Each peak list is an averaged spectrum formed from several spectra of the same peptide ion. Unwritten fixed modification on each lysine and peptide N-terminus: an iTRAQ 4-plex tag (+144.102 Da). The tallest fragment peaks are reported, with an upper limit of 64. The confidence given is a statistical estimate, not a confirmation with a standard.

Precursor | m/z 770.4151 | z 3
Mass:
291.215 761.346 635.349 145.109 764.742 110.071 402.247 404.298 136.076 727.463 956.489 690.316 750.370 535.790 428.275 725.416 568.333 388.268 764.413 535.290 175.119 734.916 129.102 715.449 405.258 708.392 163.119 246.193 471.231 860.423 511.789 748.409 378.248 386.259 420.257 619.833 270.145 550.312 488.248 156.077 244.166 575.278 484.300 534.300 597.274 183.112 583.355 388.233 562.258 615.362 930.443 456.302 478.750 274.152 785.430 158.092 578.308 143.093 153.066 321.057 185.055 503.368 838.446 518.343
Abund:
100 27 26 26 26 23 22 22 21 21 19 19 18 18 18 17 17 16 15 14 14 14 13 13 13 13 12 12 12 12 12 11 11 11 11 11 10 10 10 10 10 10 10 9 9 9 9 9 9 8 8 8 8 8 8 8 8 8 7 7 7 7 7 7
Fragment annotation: y1 +K at 291.215; y2 +E at 420.257; y3 +N at 534.300; y4 +T at 635.349; y5 +D at 750.370; y6++ +K at 511.789; y7++ +I at 568.333; y10++ +TNV at 725.416; b1 +E at 274.152; b5 at 690.316; b7 +AV at 860.423; y2-H2O at 402.247; b3-H2O at 471.231; p-H2O+++ at 764.413; p-NH3+++ at 764.742; whole tag at 145.109
Likeliest peptide: ENTSNAVTNVIKDTNEK
How sure: 99%
Elemental formula: C88[13C]9H165N26[15N]3O35
Monoisotopic mass: 2308.2236 Da
Explained intensity: 38%
Order not shown by the fragments: N2-N5, A6-V7, T8-V10

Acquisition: The sample material stems from Plasmodium falciparum. Method used for fragmentation: HCD.